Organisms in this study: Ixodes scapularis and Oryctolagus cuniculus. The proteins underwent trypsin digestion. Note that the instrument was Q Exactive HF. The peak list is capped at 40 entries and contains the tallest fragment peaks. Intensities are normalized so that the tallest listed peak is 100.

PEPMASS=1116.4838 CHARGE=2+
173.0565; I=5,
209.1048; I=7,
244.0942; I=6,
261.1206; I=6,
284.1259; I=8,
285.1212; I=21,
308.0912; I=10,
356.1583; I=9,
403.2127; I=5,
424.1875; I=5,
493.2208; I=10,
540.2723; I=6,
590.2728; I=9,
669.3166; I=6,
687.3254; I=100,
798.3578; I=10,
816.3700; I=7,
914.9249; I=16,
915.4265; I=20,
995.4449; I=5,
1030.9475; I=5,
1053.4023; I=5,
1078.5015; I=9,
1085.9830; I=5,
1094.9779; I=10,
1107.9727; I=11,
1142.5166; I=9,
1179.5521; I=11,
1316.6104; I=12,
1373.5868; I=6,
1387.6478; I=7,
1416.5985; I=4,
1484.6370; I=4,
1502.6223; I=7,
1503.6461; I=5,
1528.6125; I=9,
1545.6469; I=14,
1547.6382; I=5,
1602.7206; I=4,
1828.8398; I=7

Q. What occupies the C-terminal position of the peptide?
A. Glutamate, symbol E.

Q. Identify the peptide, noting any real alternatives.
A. {"(+43.01)-EAC(+57.02)PEGSAAHTYVEPPHAHE": 0.90}

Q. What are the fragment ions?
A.
mz,ion
687.33,y6
285.12,y2
915.43,y17++ M+1
914.92,y17++
1545.65,b14
1316.61,y11
1107.97,parent-NH3++
1179.55,y10
798.36,y7-H2O
493.22,y4
356.16,y3
590.27,y5
1078.50,y9
284.13,int. PEG
209.10,int. AH
1828.84,y17
816.37,y7
1387.65,y12
540.27,int. PPHAH
244.09,b2
669.32,y6-H2O
403.21,int. PPHA
173.06,b1
1053.40,b10
1416.60,b13

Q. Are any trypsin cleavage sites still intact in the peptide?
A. Missed cleavages: none.